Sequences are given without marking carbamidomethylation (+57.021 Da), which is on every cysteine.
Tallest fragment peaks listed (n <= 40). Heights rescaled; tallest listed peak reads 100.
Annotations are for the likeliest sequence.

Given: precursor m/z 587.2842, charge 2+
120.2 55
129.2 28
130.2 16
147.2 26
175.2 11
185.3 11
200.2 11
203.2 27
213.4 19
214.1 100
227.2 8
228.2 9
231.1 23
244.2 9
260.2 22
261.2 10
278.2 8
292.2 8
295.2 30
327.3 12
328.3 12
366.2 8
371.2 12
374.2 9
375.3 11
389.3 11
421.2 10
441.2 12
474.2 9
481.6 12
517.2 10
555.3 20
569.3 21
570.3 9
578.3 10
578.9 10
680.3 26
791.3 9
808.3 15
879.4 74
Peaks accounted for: y1 +K 147.2, y2 +L 260.2, y3 +E 389.3, y4 +Q 517.2, y5 +Y 680.3, y6 +Q 808.3, y7 +A 879.4, b2 +FM[Oxidation] 295.2, b3 +A 366.2, y1-H2O 129.2, y3-H2O 371.2, prec-H2O++ 578.3
Match: FM[Oxidation]AQYQELK (99%)
Molecular formula: C53H80N12O16S | Explained intensity: 36% | Cleavages seen: 7 of 8 | Measured neutral mass: 1172.554 Da | Stretches of unproven order: F1-M2

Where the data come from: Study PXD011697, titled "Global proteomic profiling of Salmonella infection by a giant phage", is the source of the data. This sample is of Salmonella phage SPN3US origin. Recorded for this sample: material: cells; medium: M9CA medium with glucose. Protease used: trypsin. Acquisition was done on Orbitrap Fusion Lumos. MS2 resolution: low (0.5 m/z tolerance).